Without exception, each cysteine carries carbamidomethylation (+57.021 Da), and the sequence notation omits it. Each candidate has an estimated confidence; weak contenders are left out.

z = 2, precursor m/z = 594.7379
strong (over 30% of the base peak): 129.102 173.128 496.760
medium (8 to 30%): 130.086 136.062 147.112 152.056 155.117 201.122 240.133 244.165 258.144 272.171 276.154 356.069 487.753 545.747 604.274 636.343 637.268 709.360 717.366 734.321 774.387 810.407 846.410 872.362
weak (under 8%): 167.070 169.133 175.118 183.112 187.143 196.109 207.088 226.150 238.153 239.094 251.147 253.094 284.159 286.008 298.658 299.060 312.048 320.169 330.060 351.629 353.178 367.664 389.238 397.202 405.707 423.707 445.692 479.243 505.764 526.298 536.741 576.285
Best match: S(+79.97)LTNS(+79.97)HLEK, probability 70%; else SLT(+79.97)NS(+79.97)HLEK, probability 25%
These differ only in where the modification sits.
From protein: Sodium-coupled neutral amino acid symporter 1 (SLC38A1, Q9H2H9)
Location: 52-60
Protein's organism: Homo sapiens
Precursor neutral mass: 1187.461 Da
Interpreted peaks, assuming the first: 147.112 y1, 276.154 y2, 389.238 y3, 526.298 y4, 129.102 y1-H2O, 130.086 y1-NH3, 258.144 y2-H2O, 709.360 y6-H3PO4, 810.407 y7-H3PO4, 405.707 y7-H3PO4^2, 445.692 y7-H2O^2, 183.112 b2-H3PO4, 284.159 b3-H3PO4, 351.629 b6-H3PO4^2, 253.094 a2, 545.747 precursor-H3PO4^2

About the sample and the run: The sample analysed here came from Homo sapiens. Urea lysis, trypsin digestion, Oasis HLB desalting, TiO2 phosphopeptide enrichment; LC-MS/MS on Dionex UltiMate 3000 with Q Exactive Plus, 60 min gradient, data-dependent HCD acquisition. The sample: material: cancer cell line. enzyme=trypsin. MS used: Q Exactive Plus.